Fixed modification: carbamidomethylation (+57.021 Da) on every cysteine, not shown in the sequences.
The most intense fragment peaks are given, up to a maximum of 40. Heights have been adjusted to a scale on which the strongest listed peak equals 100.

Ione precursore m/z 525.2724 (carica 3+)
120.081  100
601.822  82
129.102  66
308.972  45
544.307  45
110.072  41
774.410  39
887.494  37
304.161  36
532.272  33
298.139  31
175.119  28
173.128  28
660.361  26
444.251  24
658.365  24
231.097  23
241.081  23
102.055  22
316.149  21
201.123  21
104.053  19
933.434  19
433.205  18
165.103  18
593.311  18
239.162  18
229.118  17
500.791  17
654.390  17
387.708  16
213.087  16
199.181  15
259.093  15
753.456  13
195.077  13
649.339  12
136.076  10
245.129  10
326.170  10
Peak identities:
175.119  y1 +R
304.161  y2 +E
433.205  y3 +E
532.272  y4 +V
660.361  y5 +K
774.410  y6 +N
387.708  y6(2+)
887.494  y7 +L
444.251  y7(2+)
500.791  y8(2+) +I
544.307  y9(2+) +S
601.822  y10(2+) +D
658.365  y11(2+) +I
259.093  b2 +EE
593.311  y10-NH3(2+)
241.081  b2-H2O
102.055  a1
231.097  a2
173.128  int. SI-CO
201.123  int. SI
229.118  int. ID
298.139  int. IDS-H2O
316.149  int. IDS
Proposed sequence: EEIDSILNKVEER
Certainty: 99%
Calculated mass: 1572.7995 Da | Mass error: -2.6 ppm | Matched intensity: 59% | Bonds covered: 11 of 12 | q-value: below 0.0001 | From protein: Spermine synthase (SMS, P52788)

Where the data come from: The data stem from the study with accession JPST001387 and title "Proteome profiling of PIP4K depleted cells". The sample was taken from Homo sapiens. Recorded for this sample: strain: U2OS; material: cells. Protein digestion was performed with trypsin. The instrument was Q Exactive.